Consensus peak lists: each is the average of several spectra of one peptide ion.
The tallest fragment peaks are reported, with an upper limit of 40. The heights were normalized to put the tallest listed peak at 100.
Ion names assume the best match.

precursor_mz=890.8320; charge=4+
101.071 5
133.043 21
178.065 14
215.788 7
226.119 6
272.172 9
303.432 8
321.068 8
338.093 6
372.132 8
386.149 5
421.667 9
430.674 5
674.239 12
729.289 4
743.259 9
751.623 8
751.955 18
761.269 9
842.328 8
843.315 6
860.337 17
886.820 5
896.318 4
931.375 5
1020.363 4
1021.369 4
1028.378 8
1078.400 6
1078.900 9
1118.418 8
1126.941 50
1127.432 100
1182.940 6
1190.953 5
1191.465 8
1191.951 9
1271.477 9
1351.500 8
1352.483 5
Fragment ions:
- 272.172: y2
- 729.289: y5
- 931.375: y7
- 1078.400: y16 2+
- 1126.941: y17 2+
- 751.623: y17 3+
- 1190.953: y18 2+
- 226.119: b2
- 386.149: b3
- 674.239: b5
- 761.269: b6
- 860.337: b7
- 1020.363: b8
- 1118.418: y17-NH3 2+
- 743.259: b6-H2O
- 842.328: b7-H2O
- 843.315: b7-NH3
- 101.071: Imm-Q
- 133.043: Imm-C(cam)
- 751.955: y17 3+ M+1
- 1021.369: b8 M+1
- 1078.900: y16 2+ M+1
- 1127.432: y17 2+ M+1
- 1191.465: y18 2+ M+1
- 1191.951: y18 2+ M+2
Call: PQC(+57.02)C(+57.02)QSVC(+57.02)C(+57.02)QPTC(+57.02)C(+57.02)RPTC(+57.02)C(+57.02)ETTC(+57.02)C(+57.02)HPR
How sure: 90%
Modified residues: carbamidomethylation on C3, carbamidomethylation on C4, carbamidomethylation on C8, carbamidomethylation on C9, carbamidomethylation on C13, carbamidomethylation on C14, carbamidomethylation on C18, carbamidomethylation on C19, carbamidomethylation on C23 and carbamidomethylation on C24; Calculated monoisotopic mass: 3559.2987 Da; Intensity explained: 76%; Backbone bonds with an ion: 12 of 26

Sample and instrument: Sample: Escherichia coli. The data were collected using HCD fragmentation.